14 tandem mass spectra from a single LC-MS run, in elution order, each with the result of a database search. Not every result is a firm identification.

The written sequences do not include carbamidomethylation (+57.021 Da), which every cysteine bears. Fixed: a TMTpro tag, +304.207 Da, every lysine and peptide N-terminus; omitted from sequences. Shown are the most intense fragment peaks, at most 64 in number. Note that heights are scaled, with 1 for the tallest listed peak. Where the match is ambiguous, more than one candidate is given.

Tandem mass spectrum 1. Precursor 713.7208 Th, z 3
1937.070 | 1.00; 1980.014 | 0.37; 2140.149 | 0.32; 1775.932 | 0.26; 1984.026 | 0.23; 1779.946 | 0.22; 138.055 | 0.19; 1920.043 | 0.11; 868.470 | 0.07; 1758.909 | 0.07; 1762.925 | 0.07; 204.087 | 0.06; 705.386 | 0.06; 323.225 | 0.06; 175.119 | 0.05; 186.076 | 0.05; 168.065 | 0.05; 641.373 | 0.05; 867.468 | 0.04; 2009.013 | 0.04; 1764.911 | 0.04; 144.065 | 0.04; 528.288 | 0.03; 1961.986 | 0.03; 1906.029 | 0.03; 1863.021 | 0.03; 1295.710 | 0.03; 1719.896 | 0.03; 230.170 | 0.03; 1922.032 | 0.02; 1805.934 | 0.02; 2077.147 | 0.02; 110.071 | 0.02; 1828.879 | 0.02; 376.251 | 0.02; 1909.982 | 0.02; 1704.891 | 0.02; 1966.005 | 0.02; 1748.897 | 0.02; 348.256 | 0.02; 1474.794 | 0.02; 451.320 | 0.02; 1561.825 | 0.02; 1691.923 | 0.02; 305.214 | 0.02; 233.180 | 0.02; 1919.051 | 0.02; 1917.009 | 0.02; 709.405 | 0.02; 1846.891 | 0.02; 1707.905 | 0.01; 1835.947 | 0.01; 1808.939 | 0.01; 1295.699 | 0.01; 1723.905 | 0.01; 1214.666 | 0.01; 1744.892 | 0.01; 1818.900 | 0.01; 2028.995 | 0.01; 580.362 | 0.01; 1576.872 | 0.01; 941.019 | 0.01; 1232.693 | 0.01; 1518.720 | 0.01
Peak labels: no assignments
Top candidate: no reliable match

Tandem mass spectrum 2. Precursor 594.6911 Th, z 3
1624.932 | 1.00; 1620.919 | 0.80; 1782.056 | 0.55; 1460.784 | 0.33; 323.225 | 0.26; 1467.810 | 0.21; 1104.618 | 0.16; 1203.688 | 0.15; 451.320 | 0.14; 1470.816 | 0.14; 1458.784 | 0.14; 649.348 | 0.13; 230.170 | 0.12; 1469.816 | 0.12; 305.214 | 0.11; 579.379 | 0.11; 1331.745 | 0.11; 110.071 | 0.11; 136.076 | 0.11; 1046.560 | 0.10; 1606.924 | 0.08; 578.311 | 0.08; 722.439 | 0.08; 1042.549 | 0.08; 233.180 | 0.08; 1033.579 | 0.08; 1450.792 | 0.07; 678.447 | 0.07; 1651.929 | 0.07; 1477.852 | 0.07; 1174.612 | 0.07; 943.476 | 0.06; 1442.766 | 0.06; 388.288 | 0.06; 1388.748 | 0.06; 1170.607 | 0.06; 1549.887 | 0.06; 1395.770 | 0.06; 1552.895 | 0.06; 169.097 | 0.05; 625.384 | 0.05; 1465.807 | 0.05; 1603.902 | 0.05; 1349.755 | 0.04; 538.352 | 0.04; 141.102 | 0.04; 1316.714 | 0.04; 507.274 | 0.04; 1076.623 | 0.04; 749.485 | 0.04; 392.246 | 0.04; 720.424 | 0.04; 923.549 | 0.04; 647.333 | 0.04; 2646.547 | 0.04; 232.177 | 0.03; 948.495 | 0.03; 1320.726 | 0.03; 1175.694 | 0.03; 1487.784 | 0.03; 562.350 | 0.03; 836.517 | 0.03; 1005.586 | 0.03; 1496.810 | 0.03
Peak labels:
  305.214 tag ion
  392.246 b1+
  451.320 y1+
  678.447 y3+
  948.495 b8+
  1104.618 b9+
  1331.745 b11+
  1782.056 prec+
Top candidate: SAASAQGARRAK (0.20); or RRSVAGGSQQK (0.05)
Different peptides fit this precursor.

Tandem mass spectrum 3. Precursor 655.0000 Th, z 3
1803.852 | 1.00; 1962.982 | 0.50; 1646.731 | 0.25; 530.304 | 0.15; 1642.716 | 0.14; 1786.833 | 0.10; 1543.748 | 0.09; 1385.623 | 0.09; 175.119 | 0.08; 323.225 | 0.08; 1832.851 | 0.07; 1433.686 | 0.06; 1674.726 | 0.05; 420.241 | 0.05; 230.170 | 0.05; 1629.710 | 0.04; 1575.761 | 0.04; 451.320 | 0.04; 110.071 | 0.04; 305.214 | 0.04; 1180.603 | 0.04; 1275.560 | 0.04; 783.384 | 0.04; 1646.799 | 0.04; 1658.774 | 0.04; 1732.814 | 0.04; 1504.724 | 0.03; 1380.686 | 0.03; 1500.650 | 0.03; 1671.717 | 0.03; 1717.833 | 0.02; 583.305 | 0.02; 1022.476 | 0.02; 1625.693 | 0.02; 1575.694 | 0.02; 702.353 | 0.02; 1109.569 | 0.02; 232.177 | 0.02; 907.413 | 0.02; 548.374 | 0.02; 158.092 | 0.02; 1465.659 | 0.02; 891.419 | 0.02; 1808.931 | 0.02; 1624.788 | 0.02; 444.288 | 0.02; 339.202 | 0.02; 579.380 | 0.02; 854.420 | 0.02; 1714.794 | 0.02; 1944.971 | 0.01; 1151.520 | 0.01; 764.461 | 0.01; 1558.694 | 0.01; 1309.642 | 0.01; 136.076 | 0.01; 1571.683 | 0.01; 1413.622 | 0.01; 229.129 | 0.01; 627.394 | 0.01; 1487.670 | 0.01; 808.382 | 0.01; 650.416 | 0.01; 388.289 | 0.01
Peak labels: no assignments
Top candidate: no reliable match

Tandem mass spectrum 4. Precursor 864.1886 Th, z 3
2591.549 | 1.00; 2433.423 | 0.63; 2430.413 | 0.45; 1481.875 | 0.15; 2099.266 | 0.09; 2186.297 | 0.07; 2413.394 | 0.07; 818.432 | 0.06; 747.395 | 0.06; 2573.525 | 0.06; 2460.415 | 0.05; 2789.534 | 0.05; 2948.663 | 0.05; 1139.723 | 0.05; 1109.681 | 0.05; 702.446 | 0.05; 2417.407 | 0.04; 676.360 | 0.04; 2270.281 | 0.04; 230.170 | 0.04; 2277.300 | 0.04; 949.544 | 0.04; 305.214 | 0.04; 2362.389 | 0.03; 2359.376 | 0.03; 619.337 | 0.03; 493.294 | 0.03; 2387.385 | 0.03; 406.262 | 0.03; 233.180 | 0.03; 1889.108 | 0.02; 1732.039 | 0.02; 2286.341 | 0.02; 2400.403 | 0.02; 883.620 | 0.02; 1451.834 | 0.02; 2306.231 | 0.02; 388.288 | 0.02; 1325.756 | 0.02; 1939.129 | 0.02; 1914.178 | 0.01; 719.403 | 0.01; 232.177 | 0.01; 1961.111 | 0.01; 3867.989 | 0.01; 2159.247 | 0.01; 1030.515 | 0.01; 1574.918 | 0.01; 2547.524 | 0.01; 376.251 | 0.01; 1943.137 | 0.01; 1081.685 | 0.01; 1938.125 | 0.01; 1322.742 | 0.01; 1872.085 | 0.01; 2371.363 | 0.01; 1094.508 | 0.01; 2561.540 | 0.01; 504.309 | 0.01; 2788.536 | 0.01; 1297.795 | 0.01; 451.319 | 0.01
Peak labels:
  305.214 tag ion
  406.262 b1+
  451.319 y1+
  493.294 b2+
  702.446 y4+
  1081.685 a5+
  1109.681 b5+
  1139.723 y8+
  1297.795 y10+
  1451.834 b9+
  1481.875 y12+
  1872.085 b13-NH3+
  1889.108 b13+
  1914.178 y13+
Top candidate: TSPSKPSSAPALRPGPK (0.90)
Mass error: +0.6 ppm
Cleavages seen: 8 of 16

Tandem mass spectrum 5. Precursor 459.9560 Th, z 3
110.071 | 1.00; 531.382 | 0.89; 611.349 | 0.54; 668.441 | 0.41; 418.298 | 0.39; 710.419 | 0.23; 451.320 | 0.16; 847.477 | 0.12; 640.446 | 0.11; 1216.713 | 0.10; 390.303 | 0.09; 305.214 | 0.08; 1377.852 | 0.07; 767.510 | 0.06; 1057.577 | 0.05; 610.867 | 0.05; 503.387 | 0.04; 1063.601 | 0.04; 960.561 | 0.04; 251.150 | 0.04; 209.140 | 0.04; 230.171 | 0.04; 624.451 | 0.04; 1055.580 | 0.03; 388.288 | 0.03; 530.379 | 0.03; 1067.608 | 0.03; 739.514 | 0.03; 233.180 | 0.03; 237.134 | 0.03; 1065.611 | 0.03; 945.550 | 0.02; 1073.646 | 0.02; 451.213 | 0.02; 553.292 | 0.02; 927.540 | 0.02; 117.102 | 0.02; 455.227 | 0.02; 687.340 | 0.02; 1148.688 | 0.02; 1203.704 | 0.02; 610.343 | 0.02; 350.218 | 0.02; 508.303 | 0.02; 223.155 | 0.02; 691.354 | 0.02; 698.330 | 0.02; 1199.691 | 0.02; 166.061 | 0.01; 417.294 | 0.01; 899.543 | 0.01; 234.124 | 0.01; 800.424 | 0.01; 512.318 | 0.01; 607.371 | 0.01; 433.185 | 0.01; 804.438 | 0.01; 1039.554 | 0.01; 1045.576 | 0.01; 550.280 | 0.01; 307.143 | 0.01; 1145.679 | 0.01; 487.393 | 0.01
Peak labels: no assignments
Top candidate: unassigned

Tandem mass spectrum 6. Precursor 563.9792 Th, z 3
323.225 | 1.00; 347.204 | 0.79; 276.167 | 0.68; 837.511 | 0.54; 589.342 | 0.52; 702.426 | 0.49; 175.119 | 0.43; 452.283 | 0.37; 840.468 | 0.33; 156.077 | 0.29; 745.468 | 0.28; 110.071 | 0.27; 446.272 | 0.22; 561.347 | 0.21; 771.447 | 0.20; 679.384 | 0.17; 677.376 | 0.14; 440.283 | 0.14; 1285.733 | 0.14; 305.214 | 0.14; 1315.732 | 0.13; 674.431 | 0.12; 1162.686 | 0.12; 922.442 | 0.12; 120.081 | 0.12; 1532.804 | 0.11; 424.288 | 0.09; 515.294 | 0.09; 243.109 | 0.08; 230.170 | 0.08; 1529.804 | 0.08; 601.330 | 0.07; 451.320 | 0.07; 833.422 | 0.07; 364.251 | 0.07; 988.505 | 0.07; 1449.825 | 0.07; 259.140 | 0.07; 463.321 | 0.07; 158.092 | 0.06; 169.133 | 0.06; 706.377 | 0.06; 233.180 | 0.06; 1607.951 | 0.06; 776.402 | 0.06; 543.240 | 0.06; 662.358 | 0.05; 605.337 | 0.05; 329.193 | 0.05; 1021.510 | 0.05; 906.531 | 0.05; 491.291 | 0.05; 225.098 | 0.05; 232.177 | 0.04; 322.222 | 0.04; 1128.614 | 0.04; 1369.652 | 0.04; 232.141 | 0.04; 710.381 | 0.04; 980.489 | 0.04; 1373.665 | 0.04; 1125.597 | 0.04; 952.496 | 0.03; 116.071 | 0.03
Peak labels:
  110.071 imm. H
  120.081 imm. F
  158.092 y1-NH3+
  175.119 y1+
  305.214 tag ion
  424.288 a1+
  452.283 b1+
  561.347 a2+
  589.342 b2+
  674.431 a3+
  702.426 b3+
  988.505 y9+
Top candidate: FHLNRSAAGWAR (0.50)

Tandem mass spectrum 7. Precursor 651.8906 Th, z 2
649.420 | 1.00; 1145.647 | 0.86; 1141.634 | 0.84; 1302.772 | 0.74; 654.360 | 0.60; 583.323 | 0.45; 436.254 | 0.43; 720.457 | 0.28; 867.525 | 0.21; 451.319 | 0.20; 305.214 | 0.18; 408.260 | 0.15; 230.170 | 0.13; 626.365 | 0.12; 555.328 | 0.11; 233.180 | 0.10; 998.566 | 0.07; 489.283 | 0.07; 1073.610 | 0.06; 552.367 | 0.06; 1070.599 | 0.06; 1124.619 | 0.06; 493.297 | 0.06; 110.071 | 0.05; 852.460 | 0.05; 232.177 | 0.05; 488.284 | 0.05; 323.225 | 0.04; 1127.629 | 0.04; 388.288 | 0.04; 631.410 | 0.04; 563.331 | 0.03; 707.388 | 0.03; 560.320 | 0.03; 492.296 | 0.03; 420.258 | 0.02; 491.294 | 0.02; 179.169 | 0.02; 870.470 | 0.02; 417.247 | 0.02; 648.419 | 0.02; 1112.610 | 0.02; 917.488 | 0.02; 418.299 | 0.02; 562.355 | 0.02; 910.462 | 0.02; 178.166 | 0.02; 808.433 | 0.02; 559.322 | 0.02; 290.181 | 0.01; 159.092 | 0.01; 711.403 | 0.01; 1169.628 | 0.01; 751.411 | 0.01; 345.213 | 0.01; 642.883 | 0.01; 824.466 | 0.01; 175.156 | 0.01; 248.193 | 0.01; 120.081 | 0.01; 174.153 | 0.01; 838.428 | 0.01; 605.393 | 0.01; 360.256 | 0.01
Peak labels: no assignments
Top candidate: no reliable match

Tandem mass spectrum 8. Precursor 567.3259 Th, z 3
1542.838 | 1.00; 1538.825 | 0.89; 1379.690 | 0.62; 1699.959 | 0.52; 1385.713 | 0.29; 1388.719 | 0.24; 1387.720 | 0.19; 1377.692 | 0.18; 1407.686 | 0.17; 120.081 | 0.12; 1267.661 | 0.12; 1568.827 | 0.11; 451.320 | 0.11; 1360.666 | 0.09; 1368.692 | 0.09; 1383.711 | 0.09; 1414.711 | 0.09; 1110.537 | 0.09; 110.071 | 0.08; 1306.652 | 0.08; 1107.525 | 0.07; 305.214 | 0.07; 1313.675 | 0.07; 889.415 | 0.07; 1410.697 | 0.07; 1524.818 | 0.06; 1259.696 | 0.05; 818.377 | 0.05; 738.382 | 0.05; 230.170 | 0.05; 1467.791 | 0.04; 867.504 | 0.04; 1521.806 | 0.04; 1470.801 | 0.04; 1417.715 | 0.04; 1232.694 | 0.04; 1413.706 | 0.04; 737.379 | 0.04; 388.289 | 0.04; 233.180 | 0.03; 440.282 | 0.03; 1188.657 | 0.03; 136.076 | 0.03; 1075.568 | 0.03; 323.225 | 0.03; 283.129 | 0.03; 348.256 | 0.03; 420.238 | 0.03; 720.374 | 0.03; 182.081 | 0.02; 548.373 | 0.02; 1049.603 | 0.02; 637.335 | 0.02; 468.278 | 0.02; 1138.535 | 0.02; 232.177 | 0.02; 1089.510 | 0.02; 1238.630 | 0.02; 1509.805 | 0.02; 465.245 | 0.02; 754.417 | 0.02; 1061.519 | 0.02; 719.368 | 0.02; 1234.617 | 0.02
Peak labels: no assignments
Top candidate: unidentified

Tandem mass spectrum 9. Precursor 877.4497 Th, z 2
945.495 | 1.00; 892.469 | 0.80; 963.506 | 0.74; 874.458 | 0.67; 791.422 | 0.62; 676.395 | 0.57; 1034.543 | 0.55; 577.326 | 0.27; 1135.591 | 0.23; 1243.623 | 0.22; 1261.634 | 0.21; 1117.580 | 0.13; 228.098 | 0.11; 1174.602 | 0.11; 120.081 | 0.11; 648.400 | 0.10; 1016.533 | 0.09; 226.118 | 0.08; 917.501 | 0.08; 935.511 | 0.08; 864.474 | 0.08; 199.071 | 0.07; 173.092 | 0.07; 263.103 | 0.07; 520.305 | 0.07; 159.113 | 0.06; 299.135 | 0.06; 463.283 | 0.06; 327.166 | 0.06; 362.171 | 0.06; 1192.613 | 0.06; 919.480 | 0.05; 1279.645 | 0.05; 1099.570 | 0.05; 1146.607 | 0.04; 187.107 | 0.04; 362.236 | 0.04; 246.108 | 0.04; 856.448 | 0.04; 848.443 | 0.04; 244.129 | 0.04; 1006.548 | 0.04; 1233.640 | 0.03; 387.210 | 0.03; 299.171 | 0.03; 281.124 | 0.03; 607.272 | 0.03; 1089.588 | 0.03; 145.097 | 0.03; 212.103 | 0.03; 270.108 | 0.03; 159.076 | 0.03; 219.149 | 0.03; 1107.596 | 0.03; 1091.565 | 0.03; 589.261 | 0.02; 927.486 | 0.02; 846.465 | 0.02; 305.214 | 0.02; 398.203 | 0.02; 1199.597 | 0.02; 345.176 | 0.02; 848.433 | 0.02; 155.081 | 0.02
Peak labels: no assignments
Top candidate: unassigned

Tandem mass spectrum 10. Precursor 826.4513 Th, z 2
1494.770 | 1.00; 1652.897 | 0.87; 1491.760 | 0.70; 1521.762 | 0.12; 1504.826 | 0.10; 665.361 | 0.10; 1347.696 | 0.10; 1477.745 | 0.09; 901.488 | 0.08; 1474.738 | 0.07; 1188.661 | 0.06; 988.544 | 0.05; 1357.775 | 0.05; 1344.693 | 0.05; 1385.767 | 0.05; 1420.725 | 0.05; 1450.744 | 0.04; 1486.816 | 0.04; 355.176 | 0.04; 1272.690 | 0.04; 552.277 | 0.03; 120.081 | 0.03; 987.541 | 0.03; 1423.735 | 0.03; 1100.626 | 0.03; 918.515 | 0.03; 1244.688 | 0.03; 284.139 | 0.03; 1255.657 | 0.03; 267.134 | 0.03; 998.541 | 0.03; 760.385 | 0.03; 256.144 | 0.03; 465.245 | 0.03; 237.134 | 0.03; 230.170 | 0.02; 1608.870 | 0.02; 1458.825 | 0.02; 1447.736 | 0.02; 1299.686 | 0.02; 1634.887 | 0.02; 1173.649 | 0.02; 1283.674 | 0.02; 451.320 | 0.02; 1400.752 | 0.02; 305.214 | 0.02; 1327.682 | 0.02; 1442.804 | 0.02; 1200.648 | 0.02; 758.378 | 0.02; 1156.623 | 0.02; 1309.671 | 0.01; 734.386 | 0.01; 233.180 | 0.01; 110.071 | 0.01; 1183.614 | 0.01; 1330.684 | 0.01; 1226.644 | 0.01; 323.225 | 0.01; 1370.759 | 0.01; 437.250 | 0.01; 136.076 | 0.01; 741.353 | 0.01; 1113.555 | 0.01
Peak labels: no assignments
Top candidate: unknown

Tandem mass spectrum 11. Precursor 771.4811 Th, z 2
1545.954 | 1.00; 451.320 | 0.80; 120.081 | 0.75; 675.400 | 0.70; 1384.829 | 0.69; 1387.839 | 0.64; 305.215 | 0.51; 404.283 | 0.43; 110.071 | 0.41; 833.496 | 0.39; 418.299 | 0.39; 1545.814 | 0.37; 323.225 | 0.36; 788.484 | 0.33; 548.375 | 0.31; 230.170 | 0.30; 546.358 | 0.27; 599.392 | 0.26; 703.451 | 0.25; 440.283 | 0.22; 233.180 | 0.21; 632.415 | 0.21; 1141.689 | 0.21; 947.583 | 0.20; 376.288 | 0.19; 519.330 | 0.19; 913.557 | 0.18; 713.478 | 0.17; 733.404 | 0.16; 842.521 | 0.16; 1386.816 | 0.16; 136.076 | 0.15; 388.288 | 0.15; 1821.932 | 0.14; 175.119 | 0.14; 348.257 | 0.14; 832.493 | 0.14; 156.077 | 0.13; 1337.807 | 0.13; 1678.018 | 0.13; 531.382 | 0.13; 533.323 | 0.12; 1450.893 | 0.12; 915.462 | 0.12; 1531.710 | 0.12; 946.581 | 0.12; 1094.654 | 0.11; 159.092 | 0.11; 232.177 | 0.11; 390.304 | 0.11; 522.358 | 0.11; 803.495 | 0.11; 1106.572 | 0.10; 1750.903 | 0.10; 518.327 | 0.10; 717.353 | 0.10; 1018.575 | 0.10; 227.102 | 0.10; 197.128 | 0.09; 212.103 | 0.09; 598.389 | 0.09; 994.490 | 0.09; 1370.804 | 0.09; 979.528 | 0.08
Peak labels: no assignments
Top candidate: no peptide assigned

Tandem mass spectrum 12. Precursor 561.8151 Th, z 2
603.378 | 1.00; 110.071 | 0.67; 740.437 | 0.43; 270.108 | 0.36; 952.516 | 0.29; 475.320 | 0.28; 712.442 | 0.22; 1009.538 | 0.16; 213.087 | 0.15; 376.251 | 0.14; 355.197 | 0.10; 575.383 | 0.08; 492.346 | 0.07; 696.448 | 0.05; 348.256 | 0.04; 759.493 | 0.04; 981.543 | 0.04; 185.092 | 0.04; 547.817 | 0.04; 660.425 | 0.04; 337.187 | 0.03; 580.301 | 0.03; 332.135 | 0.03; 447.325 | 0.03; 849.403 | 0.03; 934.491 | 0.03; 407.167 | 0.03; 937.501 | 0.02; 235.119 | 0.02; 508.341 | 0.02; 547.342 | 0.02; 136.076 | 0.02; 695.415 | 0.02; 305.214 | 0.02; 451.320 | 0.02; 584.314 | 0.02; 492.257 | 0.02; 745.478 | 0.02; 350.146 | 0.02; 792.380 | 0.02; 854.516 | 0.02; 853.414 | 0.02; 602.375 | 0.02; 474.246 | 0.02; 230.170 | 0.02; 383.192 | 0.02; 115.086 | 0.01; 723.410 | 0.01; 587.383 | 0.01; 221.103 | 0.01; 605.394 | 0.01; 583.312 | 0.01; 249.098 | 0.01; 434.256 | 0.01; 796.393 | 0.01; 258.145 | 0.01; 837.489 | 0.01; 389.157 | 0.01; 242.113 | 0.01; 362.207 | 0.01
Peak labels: no assignments
Top candidate: unidentified

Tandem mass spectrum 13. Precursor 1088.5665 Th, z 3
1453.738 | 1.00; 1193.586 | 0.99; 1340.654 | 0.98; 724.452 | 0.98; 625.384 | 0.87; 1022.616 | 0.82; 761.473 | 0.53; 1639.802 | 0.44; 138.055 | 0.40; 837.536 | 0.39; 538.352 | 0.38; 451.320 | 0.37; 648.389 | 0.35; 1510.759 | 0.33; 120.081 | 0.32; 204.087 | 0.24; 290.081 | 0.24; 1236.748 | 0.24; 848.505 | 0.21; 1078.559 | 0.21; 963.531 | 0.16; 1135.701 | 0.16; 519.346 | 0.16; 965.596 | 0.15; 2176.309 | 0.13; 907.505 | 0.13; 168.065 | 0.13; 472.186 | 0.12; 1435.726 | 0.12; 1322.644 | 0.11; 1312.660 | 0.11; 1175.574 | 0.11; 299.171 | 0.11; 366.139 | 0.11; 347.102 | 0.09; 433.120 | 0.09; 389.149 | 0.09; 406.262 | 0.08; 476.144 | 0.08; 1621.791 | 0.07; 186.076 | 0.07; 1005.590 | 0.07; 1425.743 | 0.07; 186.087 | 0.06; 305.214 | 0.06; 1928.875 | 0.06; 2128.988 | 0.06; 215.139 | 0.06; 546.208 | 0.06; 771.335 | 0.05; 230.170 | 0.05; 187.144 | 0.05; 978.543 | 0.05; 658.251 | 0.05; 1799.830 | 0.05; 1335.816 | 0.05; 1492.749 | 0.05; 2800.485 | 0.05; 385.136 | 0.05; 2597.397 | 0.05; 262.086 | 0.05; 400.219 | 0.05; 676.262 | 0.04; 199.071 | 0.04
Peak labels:
  120.081 imm. F
  186.087 int GQ
  187.144 int TL-CO
  215.139 int TL
  262.086 int EC-CO
  290.081 int EC
  299.171 int LGQ
  305.214 tag ion
  347.102 int GEC
  389.149 int CEV
  400.219 int TLGQ
  406.262 b1+
  433.120 int SDDD
  451.320 y1+
  476.144 int GECE
  519.346 b2+
  538.352 y2+
  625.384 y3+
  648.389 b3+
  724.452 y4+
  761.473 b4+
  837.536 y5+
  848.505 b5+
  963.531 b6+
  965.596 y6+
  1005.590 y7-NH3+
  1022.616 y7+
  1078.559 b7+
  1135.701 y8+
  1175.574 b8-H2O+
  1193.586 b8+
  1236.748 y9+
  1312.660 a9+
  1322.644 b9-H2O+
  1335.816 y10+
  1340.654 b9+
  1425.743 a10+
  1435.726 b10-H2O+
  1453.738 b10+
  1492.749 b11-H2O+
  1510.759 b11+
  1621.791 b12-H2O+
  1639.802 b12+
  1799.830 b13+
  1928.875 b14+
  2128.988 b16+
Top candidate: TIELSDDDFLGECEVTLGQIVSSK (0.99)
Mass error: +0.0 ppm
Cleavages seen: 23 of 23

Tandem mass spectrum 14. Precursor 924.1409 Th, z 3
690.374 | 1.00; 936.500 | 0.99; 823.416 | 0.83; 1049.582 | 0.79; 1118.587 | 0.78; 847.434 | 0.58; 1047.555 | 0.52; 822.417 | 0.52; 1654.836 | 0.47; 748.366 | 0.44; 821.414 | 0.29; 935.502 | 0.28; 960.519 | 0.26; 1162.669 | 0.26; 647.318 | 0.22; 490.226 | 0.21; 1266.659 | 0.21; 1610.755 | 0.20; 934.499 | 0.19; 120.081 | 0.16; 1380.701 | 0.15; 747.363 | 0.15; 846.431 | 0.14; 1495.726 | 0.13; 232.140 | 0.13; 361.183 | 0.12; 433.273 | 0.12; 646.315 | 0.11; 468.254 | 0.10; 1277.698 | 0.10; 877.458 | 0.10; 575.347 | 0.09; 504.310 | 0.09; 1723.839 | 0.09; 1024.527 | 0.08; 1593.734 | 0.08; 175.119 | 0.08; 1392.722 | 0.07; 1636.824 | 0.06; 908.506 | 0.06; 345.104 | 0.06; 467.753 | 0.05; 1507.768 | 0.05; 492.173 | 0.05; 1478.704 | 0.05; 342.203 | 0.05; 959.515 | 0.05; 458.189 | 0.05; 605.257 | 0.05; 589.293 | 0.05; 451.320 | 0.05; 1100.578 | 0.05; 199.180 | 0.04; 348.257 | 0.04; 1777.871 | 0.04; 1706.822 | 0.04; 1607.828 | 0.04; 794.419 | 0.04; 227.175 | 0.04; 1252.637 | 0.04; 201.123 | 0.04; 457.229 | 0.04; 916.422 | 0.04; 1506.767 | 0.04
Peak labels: no assignments
Top candidate: no confident match

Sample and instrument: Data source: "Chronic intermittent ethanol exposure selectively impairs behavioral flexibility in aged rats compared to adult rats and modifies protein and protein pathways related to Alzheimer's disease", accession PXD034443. The analysed material came from Rattus norvegicus. Sample conditions: material: hippocampus; time: aged (70 weeks old at start); tmt mix: ethanol gavage and water gavage rats; fraction: 20. The proteins were cleaved with trypsin. Measured on Q Exactive HF.